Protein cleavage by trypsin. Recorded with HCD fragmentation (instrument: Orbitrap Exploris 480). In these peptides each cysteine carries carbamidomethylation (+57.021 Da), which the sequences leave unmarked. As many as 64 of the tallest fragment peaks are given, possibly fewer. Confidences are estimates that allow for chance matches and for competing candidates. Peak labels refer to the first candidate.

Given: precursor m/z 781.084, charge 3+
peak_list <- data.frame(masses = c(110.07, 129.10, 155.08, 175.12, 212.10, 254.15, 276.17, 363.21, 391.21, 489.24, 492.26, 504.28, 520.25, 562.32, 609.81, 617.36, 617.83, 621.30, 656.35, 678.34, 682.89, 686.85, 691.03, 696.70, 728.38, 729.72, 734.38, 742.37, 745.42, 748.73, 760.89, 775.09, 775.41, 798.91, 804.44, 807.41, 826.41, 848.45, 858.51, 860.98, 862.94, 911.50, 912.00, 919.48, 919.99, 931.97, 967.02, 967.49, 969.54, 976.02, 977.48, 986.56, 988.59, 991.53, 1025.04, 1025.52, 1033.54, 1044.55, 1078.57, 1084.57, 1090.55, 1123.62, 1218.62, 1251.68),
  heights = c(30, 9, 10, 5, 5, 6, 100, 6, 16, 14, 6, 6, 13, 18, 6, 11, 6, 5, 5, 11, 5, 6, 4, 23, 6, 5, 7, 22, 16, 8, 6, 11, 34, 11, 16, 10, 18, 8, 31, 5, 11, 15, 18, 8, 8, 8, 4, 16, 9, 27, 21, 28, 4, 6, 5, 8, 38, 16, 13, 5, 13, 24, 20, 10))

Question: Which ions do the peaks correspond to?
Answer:
175.12 y1
276.17 y2
504.28 y4
617.36 y5
745.42 y6
858.51 y7
986.56 y8
1123.62 y9
562.32 y9^2
1251.68 y10
682.89 y11^2
860.98 y14^2
911.50 y15^2
1044.55 y17^2
696.70 y17^3
729.72 y18^3
748.73 y19^3
155.08 b2
254.15 b3
391.21 b4
520.25 b5
621.30 b6
734.38 b7
977.48 b9
489.24 b9^2
1090.55 b10
1218.62 b11
609.81 b11^2
678.34 b12^2
742.37 b13^2
798.91 b14^2
862.94 b15^2
919.48 b16^2
976.02 b17^2
1033.54 b18^2
969.54 y8-NH3
617.83 y10-NH3^2
967.02 b17-H2O^2
1025.04 b18-NH3^2
363.21 a4
775.09 prec-H2O^3
775.41 prec-NH3^3
110.07 immonium H
912.00 y15^2 13C

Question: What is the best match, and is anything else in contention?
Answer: PGVHETLNEIQHQLQLLDTR
Est. probability: 0.99